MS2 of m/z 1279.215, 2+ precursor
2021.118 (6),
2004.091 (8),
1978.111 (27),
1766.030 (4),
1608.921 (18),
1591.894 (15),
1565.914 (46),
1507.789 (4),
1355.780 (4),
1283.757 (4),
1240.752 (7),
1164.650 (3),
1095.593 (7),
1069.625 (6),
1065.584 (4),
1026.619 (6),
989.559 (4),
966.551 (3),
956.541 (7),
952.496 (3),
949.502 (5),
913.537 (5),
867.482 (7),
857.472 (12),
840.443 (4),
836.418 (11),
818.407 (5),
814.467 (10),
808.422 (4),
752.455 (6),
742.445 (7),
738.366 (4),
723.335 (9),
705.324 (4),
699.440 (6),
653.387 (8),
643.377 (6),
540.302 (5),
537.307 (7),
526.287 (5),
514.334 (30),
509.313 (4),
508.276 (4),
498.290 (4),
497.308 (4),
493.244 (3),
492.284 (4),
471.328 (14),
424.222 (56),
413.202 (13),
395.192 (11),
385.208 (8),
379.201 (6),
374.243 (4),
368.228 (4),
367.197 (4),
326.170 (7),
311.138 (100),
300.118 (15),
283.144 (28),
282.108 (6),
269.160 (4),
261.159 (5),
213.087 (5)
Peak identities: 213.087: int. PD; 261.159: int. FI; 269.160: int. PK(+43.01); 282.108: int. PDS-H2O; 283.144: a2; 300.118: int. PDS; 311.138: b2; 326.170: int. LPD; 368.228: int. PK(+43.01)V; 374.243: int. FIL; 413.202: int. LPDS; 424.222: b3; 497.308: y4-NH3; 509.313: a4; 514.334: y4; 537.307: b4; 540.302: int. PLDTL; 643.377: y5; 653.387: int. PLDTLL; 742.445: y6; 808.422: a7; 818.407: b7-H2O; 836.418: b7; 840.443: y7-NH3; 857.472: y7; 949.502: b8; 956.541: y8; 1069.625: y9; 1283.757: y11; 1591.894: y14-NH3; 1608.921: y14; 2004.091: y18-NH3; 2021.118: y18
Best match: YFILPDSLPLDTLLVDVEPK(+43.01)VK (70%); YFILPDSLPLDTLLVDVEPKVK(+43.01) (20%)
The site of the modification is ambiguous.
Species: Homo sapiens

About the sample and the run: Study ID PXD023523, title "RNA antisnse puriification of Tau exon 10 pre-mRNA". Species sampled: Homo sapiens. UV crosslinking (600 mJ/cm2), lysis, biotinylated 90-mer DNA probe capture of target RNA on streptavidin beads, tryptic digestion; nanoLC C18 120 min gradient on Q Exactive HF, top-20 DDA; Proteome Discoverer 2.2. The proteins were cleaved with trypsin. Data were collected with HCD fragmentation on Q Exactive HF.